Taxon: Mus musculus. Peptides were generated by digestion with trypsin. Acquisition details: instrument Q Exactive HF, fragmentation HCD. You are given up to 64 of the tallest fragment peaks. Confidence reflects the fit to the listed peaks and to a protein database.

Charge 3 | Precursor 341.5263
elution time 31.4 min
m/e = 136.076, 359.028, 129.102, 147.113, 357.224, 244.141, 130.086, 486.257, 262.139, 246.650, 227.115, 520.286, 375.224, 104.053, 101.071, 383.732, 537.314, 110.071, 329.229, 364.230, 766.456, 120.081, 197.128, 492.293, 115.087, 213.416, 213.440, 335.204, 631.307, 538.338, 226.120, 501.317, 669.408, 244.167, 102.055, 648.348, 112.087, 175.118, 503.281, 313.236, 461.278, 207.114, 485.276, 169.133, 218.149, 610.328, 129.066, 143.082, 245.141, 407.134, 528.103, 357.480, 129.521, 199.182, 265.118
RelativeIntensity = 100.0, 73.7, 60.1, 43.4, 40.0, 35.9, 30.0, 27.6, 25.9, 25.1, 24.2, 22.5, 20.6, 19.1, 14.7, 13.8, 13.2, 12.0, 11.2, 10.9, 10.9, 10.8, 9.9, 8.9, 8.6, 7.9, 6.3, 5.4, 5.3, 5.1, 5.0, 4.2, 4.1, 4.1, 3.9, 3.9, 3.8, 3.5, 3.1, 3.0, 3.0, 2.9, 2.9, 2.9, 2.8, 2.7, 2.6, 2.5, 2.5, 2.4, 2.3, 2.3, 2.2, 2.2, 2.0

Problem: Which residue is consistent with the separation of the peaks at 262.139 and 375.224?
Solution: Delta = 113.085; match: leucine or isoleucine (L/I) (residue mass 113.084).

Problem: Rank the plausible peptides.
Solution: SRLYQLDK
Estimated confidence: confident

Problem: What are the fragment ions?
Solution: 147.113: y1, 262.139: y2, 375.224: y3, 503.281: y4, 244.141: b2, 357.224: b3, 520.286: b4, 648.348: b5, 129.102: y1-H2O, 130.086: y1-NH3, 485.276: y4-H2O, 486.257: y4-NH3, 227.115: b2-NH3, 329.229: a3, 492.293: a4, 101.071: imm(Q), 112.087: imm(R-NH3), 136.076: imm(Y)

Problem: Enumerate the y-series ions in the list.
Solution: y1, y2, y3 and y4.

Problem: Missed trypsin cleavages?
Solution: The enzyme failed to cut after R2, giving a count of 1.